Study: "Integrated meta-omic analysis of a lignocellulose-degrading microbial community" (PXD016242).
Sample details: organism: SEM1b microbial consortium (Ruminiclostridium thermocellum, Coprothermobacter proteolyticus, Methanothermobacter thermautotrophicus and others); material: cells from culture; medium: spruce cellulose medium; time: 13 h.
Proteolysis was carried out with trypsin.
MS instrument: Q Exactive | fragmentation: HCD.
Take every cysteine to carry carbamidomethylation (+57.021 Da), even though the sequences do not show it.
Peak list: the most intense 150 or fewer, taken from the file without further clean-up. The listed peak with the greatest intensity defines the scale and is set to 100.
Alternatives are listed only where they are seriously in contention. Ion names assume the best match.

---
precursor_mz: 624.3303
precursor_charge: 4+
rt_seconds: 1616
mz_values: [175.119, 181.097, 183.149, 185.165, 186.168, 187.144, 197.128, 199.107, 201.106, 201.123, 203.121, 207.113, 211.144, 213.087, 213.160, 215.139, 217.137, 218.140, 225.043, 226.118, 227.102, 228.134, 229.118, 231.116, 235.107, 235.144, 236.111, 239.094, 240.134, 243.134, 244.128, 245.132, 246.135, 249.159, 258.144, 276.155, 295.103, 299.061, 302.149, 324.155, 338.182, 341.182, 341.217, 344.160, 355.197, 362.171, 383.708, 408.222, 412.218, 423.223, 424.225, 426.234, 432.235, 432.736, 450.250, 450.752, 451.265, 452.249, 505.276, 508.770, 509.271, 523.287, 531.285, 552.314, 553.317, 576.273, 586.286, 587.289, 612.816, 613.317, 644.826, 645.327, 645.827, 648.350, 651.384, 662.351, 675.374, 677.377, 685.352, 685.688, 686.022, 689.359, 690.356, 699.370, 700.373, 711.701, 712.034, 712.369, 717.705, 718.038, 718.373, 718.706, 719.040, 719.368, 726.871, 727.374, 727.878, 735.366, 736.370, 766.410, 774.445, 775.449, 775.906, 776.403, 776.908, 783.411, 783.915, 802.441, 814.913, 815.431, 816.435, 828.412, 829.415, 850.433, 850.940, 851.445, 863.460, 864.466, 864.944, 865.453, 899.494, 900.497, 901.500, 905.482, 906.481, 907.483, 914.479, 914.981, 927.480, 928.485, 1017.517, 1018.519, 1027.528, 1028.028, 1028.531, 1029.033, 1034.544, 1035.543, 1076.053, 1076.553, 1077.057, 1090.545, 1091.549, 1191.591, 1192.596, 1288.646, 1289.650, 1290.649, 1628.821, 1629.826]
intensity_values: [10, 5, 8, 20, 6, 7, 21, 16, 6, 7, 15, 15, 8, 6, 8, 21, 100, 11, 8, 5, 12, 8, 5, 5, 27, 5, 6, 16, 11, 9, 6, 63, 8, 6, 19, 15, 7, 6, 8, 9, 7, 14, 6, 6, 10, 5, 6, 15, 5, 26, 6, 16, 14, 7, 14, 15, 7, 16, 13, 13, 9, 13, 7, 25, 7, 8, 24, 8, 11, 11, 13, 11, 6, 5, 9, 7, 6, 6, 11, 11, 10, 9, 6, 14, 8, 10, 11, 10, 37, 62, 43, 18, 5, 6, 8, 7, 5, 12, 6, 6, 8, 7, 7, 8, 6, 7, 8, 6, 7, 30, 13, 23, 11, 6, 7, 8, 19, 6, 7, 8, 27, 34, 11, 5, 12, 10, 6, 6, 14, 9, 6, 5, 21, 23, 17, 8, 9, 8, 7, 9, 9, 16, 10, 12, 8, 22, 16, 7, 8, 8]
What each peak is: y2 = 276.155 | y3 = 423.223 | y4 = 586.286 | y5 = 699.370 | y6 = 828.412 | y7 = 927.480 | y8 = 1090.545 | y9 = 1191.591 | y10 = 1288.646 | y10++ = 644.826 | y13 = 1628.821 | y13++ = 814.913 | y14++ = 850.433 | y15++ = 914.479 | y17++ = 1027.528 | y17+++ = 685.352 | y18++ = 1076.053 | y18+++ = 717.705 | b2 = 245.132 | y2-H2O = 258.144 | y5-H2O++ = 341.182 | y15-H2O++ = 905.482 | b14-NH3++ = 775.906 | a2 = 217.137 | int PPE = 324.155 | int PTY-H2O = 344.160 | int PEK = 355.197 | int PTY = 362.171 | int KAPD = 412.218 | int IYF = 424.225 | int PEKA = 426.234 | int PPEK = 452.249 | int PPEKA = 523.287 | a2 isotope = 218.140 | b2 isotope = 246.135 | y4 isotope = 587.289 | y10++ isotope = 645.327 | y10++ 2nd isotope = 645.827 | y17+++ isotope = 685.688 | y17+++ 2nd isotope = 686.022 | y5 isotope = 700.373 | y18+++ isotope = 718.038 | y18+++ 2nd isotope = 718.373 | y18+++ 3rd isotope = 718.706 | b14-NH3++ isotope = 776.403 | b14-NH3++ 2nd isotope = 776.908 | y6 isotope = 829.415 | y14++ isotope = 850.940 | y14++ 2nd isotope = 851.445 | y15++ isotope = 914.981 | y7 isotope = 928.485 | y17++ isotope = 1028.028 | y17++ 2nd isotope = 1028.531 | y17++ 3rd isotope = 1029.033 | y18++ isotope = 1076.553 | y18++ 2nd isotope = 1077.057 | y8 isotope = 1091.549 | y9 isotope = 1192.596 | y10 isotope = 1289.650 | y10 2nd isotope = 1290.649 | y13 isotope = 1629.826
Sequence: LMVPPEKAPDKPTYVEIYFEK (99%)
Molecular formula: C118H180N24O33S | Theoretical neutral mass: 2493.2865 Da | Precursor mass error: +2.2 ppm | Matched intensity: 51% | Cleavages seen: 15 of 20 | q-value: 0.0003 | From protein: Argininosuccinate synthase (argG, A3DBU1) | Position in protein: 207-227 | Protein's organism: Acetivibrio thermocellus | Precursor neutral mass: 2493.292 Da